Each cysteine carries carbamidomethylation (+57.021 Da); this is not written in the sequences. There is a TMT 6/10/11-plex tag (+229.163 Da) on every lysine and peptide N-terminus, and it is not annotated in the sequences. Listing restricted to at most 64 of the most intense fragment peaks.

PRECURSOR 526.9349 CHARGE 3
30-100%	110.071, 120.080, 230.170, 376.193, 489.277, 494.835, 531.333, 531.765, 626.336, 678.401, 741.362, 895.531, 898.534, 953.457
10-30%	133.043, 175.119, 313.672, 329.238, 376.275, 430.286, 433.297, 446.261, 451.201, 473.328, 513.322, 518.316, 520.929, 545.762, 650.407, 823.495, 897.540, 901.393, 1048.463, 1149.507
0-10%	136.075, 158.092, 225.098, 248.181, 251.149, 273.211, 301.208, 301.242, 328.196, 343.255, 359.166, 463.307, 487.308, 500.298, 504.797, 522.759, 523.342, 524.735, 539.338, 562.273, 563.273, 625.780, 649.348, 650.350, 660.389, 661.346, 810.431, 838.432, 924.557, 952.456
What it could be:
  VTTFCDHLSNR (99%)
Mods: only the fixed ones
Elemental formula: C64[13C]4H108N19[15N]O21S
Error: +0.4 ppm
Backbone bonds with an ion: 9 of 10
Protein: C1q domain-containing protein (C1QC, A0ABI7YIW5)
Protein positions: 189-199
Precursor neutral mass: 1577.783 Da
Residues the ladder does not order: S9-N10
Peaks accounted for:
| m/z | ion |
|---|---|
| 110.071 | imm H |
| 120.080 | imm F |
| 133.043 | imm C(cam) |
| 158.092 | y1-NH3 |
| 175.119 | y1 |
| 230.170 | tag ion |
| 251.149 | internal HL |
| 301.242 | a1 |
| 313.672 | y5++ |
| 329.238 | b1 |
| 359.166 | y3-NH3 |
| 376.193 | y3 |
| 430.286 | b2 |
| 451.201 | y7++ |
| 489.277 | y4 |
| 513.322 | b3-H2O |
| 520.929 | p-H2O+++ |
| 524.735 | y8++ |
| 531.333 | b3 |
| 545.762 | b7++ |
| 625.780 | y10++ |
| 626.336 | y5 |
| 650.407 | a4 |
| 660.389 | b4-H2O |
| 678.401 | b4 |
| 741.362 | y6 |
| 838.432 | b5 |
| 901.393 | y7 |
| 953.457 | b6 |
| 1048.463 | y8 |
| 1149.507 | y9 |

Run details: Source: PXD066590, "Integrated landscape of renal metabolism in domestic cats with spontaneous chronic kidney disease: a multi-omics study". This one is from Felis catus. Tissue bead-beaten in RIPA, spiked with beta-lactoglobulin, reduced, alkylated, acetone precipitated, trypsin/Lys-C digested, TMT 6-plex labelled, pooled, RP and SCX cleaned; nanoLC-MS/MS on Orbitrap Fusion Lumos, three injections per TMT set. Sample details: material: kidney medulla. The proteins were cleaved with trypsin. Instrument used: Orbitrap Fusion Lumos.